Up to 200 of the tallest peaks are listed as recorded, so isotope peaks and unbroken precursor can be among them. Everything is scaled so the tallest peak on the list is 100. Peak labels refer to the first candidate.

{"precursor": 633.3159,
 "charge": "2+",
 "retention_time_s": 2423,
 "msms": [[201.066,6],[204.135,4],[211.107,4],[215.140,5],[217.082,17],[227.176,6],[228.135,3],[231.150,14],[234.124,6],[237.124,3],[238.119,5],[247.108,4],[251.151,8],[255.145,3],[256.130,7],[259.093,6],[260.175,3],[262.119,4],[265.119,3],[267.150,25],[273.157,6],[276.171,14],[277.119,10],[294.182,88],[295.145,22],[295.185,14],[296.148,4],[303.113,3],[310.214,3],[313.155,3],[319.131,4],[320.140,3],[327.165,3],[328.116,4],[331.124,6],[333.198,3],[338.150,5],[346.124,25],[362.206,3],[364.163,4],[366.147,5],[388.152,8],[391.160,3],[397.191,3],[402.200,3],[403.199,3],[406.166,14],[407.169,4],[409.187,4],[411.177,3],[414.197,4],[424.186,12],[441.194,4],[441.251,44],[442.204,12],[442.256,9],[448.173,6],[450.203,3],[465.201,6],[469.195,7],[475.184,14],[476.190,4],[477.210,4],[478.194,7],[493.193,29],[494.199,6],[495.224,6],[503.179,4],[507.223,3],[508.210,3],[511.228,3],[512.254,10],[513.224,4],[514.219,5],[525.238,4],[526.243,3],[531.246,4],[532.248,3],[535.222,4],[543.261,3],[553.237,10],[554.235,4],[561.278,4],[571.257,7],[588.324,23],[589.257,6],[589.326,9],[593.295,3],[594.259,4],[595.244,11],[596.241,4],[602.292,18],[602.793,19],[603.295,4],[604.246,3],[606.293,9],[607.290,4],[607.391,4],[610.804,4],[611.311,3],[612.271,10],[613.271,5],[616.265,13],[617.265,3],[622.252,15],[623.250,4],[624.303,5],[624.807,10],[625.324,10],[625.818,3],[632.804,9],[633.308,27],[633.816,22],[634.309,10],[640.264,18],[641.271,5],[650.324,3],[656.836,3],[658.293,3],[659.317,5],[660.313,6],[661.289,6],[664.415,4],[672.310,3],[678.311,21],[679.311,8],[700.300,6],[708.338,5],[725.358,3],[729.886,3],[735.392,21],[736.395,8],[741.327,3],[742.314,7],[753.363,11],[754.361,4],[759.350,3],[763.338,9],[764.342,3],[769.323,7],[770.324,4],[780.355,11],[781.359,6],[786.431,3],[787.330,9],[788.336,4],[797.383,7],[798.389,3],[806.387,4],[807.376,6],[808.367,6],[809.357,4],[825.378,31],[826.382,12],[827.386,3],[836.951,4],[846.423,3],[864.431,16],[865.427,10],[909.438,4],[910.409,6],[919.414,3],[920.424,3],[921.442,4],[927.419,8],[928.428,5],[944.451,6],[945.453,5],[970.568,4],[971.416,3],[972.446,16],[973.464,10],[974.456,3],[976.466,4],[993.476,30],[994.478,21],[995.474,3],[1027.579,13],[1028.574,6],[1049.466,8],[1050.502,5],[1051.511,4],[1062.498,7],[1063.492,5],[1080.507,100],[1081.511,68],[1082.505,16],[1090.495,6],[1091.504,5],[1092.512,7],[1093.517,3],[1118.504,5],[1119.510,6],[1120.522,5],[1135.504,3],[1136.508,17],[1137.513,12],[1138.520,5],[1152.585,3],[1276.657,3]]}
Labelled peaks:
y2	294.182
y3	441.251
y4	588.324
y5	735.392
y6	864.431
y7	993.476
y8	1080.507
b2	273.157
b3	402.200
b4	531.246
b5	678.311
b6	825.378
b7	972.446
b8	1119.510
y2-H2O	276.171
y6-H2O	846.423
y8-H2O	1062.498
b2-H2O	255.145
b2-NH3	256.130
b4-NH3	514.219
b5-NH3	661.289
b6-H2O	807.376
a6	797.383
a7	944.451
precursor-H2O^2	624.303
precursor-NH3^2	624.807
SEE-H2O internal	328.116
SEE internal	346.124
EFF internal	424.186
SEEF internal	493.193
EFFF internal	571.257
y2 isotope	295.185
y3 isotope	442.256
SEEF internal isotope	494.199
b4 isotope	532.248
y4 isotope	589.326
b5 isotope	679.311
y5 isotope	736.395
a6 isotope	798.389
b6 isotope	826.382
b6 2nd isotope	827.386
y6 isotope	865.427
a7 isotope	945.453
y7 isotope	994.478
y7 2nd isotope	995.474
y8-H2O isotope	1063.492
y8 isotope	1081.511
y8 2nd isotope	1082.505
b8 isotope	1120.522
Candidate: K(cam)SEEFFFFK
Assignment confidence: toss-up, 45%
Next best: (cam)-KSEEFFFFK, toss-up, 45%
The peaks do not settle the modification site.
From protein: Arylphorin (LOC113516268, Q24995)

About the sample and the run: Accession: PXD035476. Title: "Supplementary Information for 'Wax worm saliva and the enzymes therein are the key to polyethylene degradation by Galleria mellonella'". Species sampled: Galleria mellonella. Conditions of this sample: material: saliva; time: larva; medium: beeswax. Enzyme used for proteolysis: trypsin. Mass spectrometer: Q Exactive HF.